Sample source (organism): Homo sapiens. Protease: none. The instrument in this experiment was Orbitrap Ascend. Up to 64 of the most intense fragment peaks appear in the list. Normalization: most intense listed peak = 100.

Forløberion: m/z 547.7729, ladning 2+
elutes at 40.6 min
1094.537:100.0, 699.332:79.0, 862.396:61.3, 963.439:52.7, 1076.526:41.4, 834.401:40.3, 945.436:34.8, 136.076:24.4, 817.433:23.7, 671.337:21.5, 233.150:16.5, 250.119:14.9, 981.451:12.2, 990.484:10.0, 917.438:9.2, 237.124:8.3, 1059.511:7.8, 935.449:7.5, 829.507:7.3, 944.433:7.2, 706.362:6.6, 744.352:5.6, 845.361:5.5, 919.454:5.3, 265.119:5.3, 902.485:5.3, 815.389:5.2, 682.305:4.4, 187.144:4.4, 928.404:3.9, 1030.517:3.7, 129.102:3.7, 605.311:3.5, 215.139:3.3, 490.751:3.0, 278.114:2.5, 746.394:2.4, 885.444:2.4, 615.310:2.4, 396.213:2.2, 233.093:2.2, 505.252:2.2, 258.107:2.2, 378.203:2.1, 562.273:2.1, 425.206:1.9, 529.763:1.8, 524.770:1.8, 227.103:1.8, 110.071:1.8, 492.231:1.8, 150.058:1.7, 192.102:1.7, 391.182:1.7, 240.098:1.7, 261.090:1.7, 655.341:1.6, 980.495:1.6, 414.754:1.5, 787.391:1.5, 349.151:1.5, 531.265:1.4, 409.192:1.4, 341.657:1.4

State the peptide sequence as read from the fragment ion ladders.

The neutral mass is 1093.531 Da for the 2+ precursor at m/z 547.7729.

The y-ion series, read from the C-terminus, with a start of 19.018 (water plus a proton):
y2 233.150: +214.132 = a gap (could be L/I + T, in either order)
y3 396.213: +163.063 = Y
y(n) 746.394: +350.181 = a gap that this step does not resolve
y(n) 817.433: +71.039 = A
y(n) 980.495: +163.062 = Y
Interval from the last y ion to the full peptide (MH+): 114.04 = N

For the b series, read from the N-terminus and start from a proton (1.007):
b2 278.114: +277.107 = a gap (could be N + Y, in either order)
b3 349.151: +71.037 = A
b4 505.252: +156.101 = R
b5 562.273: +57.021 = G
b6 699.332: +137.059 = H
b7 862.396: +163.064 = Y
b8 963.439: +101.043 = T
Gap between the last b ion and the whole peptide (MH+, less water): 113.09 = L/I

NYARGHYTI, calculated mass 1093.530 Da, is the peptide that was matched. The mass differences alone cannot distinguish L from I.

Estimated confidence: 0.99
Fragment annotation:
* 233.150 = y2+
* 396.213 = y3+
* 746.394 = y6+
* 817.433 = y7+
* 980.495 = y8+
* 490.751 = y8++
* 278.114 = b2+
* 349.151 = b3+
* 505.252 = b4+
* 562.273 = b5+
* 699.332 = b6+
* 862.396 = b7+
* 963.439 = b8+
* 215.139 = y2-H2O+
* 378.203 = y3-H2O+
* 261.090 = b2-NH3+
* 682.305 = b6-NH3+
* 341.657 = b6-NH3++
* 845.361 = b7-NH3+
* 945.436 = b8-H2O+
* 250.119 = a2+
* 671.337 = a6+
* 834.401 = a7+
* 935.449 = a8+
* 1094.537 = precursor+
* 237.124 = int(YT-CO)
* 265.119 = int(YT)
* 110.071 = Imm-H
* 136.076 = Imm-Y